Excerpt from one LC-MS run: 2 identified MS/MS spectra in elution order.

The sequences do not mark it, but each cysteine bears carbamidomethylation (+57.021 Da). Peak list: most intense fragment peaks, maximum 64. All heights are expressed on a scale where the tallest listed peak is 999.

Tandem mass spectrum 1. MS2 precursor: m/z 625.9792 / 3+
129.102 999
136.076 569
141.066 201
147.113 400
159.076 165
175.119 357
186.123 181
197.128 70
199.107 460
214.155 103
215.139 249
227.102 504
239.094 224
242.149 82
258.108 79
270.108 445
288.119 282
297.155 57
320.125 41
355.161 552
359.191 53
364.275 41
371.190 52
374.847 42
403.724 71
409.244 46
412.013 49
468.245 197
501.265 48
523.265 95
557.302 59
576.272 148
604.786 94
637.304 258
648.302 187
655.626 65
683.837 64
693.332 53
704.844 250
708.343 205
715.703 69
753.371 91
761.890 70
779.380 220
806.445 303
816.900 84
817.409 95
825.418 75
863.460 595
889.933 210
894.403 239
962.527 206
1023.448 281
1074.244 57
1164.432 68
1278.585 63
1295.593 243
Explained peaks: 136.076 imm(Y) | 175.119 y1 | 186.123 int GK | 199.107 a2 | 214.155 int QL-CO | 227.102 b2 | 242.149 int QL | 258.108 int EQ | 355.161 b3 | 371.190 int EQL | 468.245 b4 | 523.265 y4 | 576.272 y10²⁺ | 604.786 y11²⁺ | 637.304 y5 | 648.302 y12²⁺ | 704.844 y13²⁺ | 708.343 y6 | 779.380 y7 | 816.900 y15-NH3²⁺ | 817.409 y15-NH3²⁺ isotope | 825.418 y15²⁺ | 889.933 y16²⁺ | 894.403 y8 | 1023.448 y9 | 1295.593 y12
Candidates: {"PEQLISGKEDAANNYAR": "near certain, 99%"}
Cleavages seen: 14 of 16

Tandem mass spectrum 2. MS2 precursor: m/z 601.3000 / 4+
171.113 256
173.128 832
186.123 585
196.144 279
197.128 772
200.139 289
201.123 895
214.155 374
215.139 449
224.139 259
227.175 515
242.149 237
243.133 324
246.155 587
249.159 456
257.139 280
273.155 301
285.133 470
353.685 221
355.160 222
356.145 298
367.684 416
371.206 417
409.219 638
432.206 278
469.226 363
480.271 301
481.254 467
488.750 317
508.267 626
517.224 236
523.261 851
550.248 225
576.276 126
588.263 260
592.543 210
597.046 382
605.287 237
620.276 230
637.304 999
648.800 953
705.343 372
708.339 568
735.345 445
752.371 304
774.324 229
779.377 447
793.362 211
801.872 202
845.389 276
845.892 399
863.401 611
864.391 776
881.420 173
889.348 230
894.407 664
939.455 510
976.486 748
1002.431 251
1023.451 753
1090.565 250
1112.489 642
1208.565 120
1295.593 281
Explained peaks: 173.128 int IS-CO | 186.123 int GK | 201.123 int IS | 214.155 a2 | 215.139 int Q[Deamidated]L-CO | 224.139 b2-H2O | 227.175 int LI | 242.149 b2 | 243.133 int Q[Deamidated]L | 246.155 y2 | 257.139 int FH-CO | 273.155 int SGK | 285.133 int FH | 356.145 int PEQ[Deamidated] | 367.684 b6-H2O²⁺ | 371.206 b3-H2O | 409.219 y3 | 432.206 b7-H2O²⁺ | 469.226 int PEQ[Deamidated]L | 488.750 b8-H2O²⁺ | 508.267 b4-H2O | 523.261 y4 | 576.276 y10²⁺ | 597.046 prec-NH3⁴⁺ | 620.276 y5-NH3 | 637.304 y5 | 708.339 y6 | 735.345 b6-NH3 | 752.371 b6 | 779.377 y7 | 863.401 b7-H2O | 864.391 b7-NH3 | 881.420 b7 | 894.407 y8 | 976.486 b8-H2O | 1023.451 y9 | 1090.565 b9-NH3 | 1208.565 y11 | 1295.593 y12
Candidates: {"QLFHPEQ[Deamidated]LISGKEDAANNYAR": "very likely, 95%"}
Cleavages seen: 14 of 20

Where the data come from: The protease here was trypsin. Source instrument: Q Exactive HF.